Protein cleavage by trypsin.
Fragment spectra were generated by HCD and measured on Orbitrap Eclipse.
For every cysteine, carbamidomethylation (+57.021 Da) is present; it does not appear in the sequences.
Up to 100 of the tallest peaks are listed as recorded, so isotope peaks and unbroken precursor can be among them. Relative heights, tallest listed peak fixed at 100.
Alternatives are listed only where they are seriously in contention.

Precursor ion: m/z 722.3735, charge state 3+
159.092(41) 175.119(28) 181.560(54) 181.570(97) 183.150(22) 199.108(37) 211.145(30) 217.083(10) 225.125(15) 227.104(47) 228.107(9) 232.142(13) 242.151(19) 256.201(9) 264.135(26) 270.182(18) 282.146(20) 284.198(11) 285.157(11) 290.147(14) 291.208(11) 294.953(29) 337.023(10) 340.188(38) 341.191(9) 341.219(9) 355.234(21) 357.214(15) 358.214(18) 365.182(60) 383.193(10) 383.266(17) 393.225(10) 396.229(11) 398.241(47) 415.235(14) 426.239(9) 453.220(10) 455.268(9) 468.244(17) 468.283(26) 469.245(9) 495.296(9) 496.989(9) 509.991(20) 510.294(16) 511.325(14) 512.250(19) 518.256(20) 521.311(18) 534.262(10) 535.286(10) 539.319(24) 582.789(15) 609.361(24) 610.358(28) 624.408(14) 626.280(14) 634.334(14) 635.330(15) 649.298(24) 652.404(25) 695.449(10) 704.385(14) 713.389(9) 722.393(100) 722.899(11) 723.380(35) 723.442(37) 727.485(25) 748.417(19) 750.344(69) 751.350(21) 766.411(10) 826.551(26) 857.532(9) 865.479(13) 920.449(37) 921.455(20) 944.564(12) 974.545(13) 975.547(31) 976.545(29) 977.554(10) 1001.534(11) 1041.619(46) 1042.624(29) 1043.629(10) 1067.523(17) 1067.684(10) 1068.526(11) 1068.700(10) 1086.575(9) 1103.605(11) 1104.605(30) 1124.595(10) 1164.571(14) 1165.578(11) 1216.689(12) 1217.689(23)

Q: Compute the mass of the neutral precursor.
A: 2164.099 Da, where the mass equals 3 times (m/z − 1.00728).

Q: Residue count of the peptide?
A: Length: 17 residues.

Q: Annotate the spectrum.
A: y1 = 175.119; y2 = 290.147; y4 = 518.256; y5 = 649.298; y6 = 750.344; y7 = 920.449; y8 = 1067.523; y8^2 = 534.262; y9 = 1164.571; y9^2 = 582.789; b3 = 398.241; b4 = 511.325; b8 = 1001.534; y6 M+1 = 751.350; y7 M+1 = 921.455; y8 M+1 = 1068.526; y9 M+1 = 1165.578

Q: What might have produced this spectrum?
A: INK(+42.01)LFDLDPFK(+42.01)TMVEDR
Probability: 90%
Also possible: none found

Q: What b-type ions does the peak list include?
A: b3, b4 and b8.

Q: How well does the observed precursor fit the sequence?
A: The error is +5.2 ppm, given a calculated m/z of 722.3698.

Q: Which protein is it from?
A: Putative ATP-dependent RNA helicase YLR419W (YLR419W, Q06698), residues 183 to 199.

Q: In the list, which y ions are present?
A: y1, y2, y4, y5, y6, y7, y8 and y9.